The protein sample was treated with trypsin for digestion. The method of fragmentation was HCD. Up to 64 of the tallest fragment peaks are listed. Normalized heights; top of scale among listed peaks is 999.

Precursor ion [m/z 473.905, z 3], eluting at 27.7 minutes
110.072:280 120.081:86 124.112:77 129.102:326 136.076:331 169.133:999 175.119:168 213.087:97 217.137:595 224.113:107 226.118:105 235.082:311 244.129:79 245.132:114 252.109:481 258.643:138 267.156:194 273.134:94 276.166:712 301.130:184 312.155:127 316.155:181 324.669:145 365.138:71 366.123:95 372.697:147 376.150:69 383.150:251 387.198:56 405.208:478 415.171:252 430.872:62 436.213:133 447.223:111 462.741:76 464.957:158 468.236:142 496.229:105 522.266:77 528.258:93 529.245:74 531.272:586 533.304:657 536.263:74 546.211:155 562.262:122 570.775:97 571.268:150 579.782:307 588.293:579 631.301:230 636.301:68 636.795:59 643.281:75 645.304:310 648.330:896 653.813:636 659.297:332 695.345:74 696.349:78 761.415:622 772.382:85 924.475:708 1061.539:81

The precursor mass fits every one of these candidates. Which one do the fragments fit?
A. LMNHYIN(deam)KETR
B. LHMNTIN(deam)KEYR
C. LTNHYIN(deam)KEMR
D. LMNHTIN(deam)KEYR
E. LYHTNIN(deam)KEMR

Choice A (LMNHYIN(deam)KETR). The matched b and y ions number 18 for A, 5 for B, 2 for C, 9 for D and 2 for E.

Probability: 0.99
Annotation: y1 at 175.119; y2 at 276.166; y3 at 405.208; y4 at 533.304; y4²⁺ at 267.156; y5 at 648.330; y5²⁺ at 324.669; y6 at 761.415; y7 at 924.475; y7²⁺ at 462.741; y8 at 1061.539; y8²⁺ at 531.272; y9²⁺ at 588.293; y10²⁺ at 653.813; y10³⁺ at 436.213; b2 at 245.132; b4 at 496.229; b5 at 659.297; b6 at 772.382; y3-H2O at 387.198; y4-NH3²⁺ at 258.643; y5-NH3 at 631.301; y5-NH3²⁺ at 316.155; y6-NH3²⁺ at 372.697; y8-H2O²⁺ at 522.266; y9-NH3²⁺ at 579.782; y10-NH3²⁺ at 645.304; a2 at 217.137; a4 at 468.236; int(NH-CO) at 224.113; int(N(deam)K) at 244.129; int(NH) at 252.109; int(HY-CO) at 273.134; int(HY) at 301.130; int(MNH) at 383.150; int(NHY) at 415.171; int(NHYI) at 528.258; int(MNHY) at 546.211; imm H at 110.072; imm Y at 136.076